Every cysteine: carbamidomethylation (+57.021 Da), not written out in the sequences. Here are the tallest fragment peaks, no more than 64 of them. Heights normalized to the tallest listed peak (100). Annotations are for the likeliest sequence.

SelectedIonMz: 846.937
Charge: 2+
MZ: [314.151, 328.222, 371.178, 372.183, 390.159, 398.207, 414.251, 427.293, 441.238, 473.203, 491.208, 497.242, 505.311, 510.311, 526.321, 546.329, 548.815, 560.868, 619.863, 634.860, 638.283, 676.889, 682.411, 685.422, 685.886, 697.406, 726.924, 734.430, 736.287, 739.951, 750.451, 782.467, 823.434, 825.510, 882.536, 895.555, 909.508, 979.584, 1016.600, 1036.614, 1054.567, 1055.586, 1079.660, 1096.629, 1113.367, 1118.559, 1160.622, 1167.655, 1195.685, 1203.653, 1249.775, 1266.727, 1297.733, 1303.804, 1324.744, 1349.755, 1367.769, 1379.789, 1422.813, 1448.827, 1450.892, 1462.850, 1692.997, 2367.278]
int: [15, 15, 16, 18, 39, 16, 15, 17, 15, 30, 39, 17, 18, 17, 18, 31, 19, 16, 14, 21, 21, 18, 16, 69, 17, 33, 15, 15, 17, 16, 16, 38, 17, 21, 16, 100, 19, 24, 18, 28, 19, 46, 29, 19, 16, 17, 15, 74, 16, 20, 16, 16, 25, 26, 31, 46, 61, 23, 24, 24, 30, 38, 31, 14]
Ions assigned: {"y9": 895.555, "y7": 685.422, "y10": 1055.586, "b3": 390.159, "b4": 491.208, "b4-H2O": 473.203, "b5": 638.283}
Best hit: (+26.02)-TFDTFCPLGPALVTK
ID confidence: possible, 40%

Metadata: Origin (species): Mus musculus. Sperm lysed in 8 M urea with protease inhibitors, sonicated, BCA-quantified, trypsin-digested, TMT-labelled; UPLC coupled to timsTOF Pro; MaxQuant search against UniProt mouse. Recorded for this sample: material: sperm from caudal epididymis; time: 8 weeks old; multiplexed genotypes: Tmem232 knockout and wild type. Protease: trypsin. The peptides were measured on timsTOF Pro. Charge deconvolution was applied to those fragments whose charge was readable.